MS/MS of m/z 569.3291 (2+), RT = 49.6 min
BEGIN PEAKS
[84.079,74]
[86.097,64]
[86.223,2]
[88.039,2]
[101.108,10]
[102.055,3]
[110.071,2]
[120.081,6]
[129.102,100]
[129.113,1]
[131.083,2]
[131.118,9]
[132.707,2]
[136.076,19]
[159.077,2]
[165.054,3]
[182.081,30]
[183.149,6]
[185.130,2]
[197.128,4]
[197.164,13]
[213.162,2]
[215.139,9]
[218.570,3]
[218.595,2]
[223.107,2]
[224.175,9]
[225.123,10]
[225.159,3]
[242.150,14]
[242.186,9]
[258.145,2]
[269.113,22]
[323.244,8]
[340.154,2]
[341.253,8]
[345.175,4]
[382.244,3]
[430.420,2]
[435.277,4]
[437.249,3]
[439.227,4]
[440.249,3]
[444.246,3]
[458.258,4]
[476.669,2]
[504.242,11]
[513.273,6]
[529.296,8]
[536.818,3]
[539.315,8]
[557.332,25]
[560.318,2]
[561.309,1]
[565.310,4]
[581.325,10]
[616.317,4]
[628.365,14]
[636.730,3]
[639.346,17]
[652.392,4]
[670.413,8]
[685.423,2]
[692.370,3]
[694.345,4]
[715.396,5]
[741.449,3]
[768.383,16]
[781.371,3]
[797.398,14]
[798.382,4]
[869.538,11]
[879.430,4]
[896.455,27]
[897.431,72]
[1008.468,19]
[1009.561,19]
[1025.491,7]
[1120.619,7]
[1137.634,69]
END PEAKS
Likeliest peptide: KLVSEKLASY (confident)
Modifications: none
Molecular formula: C52H88N12O16
Error: -0.4 ppm
Intensity explained: 36%
Cleavages seen: 8 of 9
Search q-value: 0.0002
Species: Homo sapiens
Observed mass: 1136.644 Da
Fragment ions:
* 182.081 = y1
* 269.113 = y2
* 340.154 = y3
* 581.325 = y5
* 797.398 = y7
* 896.455 = y8
* 1009.561 = y9
* 242.186 = b2
* 341.253 = b3
* 557.332 = b5
* 685.423 = b6
* 869.538 = b8
* 435.277 = b8++
* 692.370 = y6-H2O
* 879.430 = y8-NH3
* 224.175 = b2-H2O
* 225.159 = b2-NH3
* 323.244 = b3-H2O
* 539.315 = b5-H2O
* 101.108 = a1
* 560.318 = p-H2O++
* 345.175 = internal-SEK
* 444.246 = internal-VSEK
* 458.258 = internal-SEKL
* 86.097 = immonium L/I
* 102.055 = immonium E
* 136.076 = immonium Y

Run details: The sample originates from Homo sapiens. The peptides went into the measurement without being digested by a protease. For these measurements the instrument was orbitrap.